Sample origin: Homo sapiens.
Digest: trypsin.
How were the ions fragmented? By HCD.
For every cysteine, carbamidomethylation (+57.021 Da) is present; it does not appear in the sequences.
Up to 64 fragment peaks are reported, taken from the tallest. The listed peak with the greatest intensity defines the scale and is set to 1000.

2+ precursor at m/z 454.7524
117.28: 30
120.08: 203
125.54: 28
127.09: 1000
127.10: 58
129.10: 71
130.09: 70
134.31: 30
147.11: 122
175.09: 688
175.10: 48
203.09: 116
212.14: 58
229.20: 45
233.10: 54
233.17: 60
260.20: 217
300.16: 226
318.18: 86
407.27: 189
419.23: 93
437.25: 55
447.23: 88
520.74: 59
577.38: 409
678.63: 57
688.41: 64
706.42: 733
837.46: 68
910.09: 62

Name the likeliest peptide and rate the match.
AMEGIFIK
Confidence: secure
Also possible: none found

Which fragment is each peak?
120.08 immonium F
129.10 y1-H2O
130.09 y1-NH3
147.11 y1
175.09 a2
203.09 b2
260.20 y2
300.16 internal EGI
318.18 internal GIF
407.27 y3
419.23 y7++
447.23 internal EGIF
577.38 y5
688.41 y6-H2O
706.42 y6
837.46 y7

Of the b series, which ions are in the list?
b2.